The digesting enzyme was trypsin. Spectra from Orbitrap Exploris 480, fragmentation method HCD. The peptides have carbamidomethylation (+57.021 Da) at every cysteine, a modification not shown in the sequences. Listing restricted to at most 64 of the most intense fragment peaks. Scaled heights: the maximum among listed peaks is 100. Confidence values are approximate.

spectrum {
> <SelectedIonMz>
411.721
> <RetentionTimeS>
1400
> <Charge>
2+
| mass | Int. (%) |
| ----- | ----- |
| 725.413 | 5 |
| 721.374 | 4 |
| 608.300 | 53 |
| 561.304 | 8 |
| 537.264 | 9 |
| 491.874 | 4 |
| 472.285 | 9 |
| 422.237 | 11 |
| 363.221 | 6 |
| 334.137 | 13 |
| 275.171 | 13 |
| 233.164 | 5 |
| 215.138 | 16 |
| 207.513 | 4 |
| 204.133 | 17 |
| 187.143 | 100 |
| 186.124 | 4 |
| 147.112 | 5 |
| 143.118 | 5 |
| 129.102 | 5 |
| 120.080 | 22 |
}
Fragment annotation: y1+ +K at 147.112, y2+ +G at 204.133, y3+ +A at 275.171, y4+ +F at 422.237, y5+ +D at 537.264, y6+ +A at 608.300, b2+ +TL at 215.138, y1-H2O+ at 129.102, y2-H2O+ at 186.124, a2+ at 187.143, int(ADF) at 334.137, imm(F) at 120.080
Peptide call: TLADFAGK
Posterior probability: 99%
Not ruled out: none close
Modified residues: none; Molecular formula: C37H59N9O12; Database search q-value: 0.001; Order not shown by the fragments: T1-L2